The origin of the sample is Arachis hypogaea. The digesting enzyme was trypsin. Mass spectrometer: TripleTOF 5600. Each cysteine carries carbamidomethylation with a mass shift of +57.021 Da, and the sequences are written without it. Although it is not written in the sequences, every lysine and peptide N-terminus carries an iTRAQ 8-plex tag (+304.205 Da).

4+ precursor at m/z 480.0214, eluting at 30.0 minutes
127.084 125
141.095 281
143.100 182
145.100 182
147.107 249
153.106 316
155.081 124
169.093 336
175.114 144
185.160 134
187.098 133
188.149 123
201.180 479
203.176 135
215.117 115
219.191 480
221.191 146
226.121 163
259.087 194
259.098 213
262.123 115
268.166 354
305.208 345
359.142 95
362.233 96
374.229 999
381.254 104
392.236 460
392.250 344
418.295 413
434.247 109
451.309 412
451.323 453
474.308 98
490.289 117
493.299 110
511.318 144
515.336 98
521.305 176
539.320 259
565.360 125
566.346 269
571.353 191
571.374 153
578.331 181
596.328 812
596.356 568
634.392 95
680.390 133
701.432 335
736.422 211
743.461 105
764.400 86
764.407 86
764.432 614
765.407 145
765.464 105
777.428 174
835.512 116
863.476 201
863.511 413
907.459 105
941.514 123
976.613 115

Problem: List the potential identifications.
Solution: SFGPAVIFNNDK (confidence 99%)

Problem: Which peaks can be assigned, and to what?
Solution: 226.121 internal-GPA, 268.166 internal-PAV, 381.254 internal-PAVI, 392.250 b1, 451.323 y1, 511.318 a2, 521.305 b2-H2O, 539.320 b2, 566.346 y2, 578.331 b3-H2O, 596.328 b3, 680.390 y3, 764.432 b5, 835.512 a6, 863.476 b6, 941.514 y5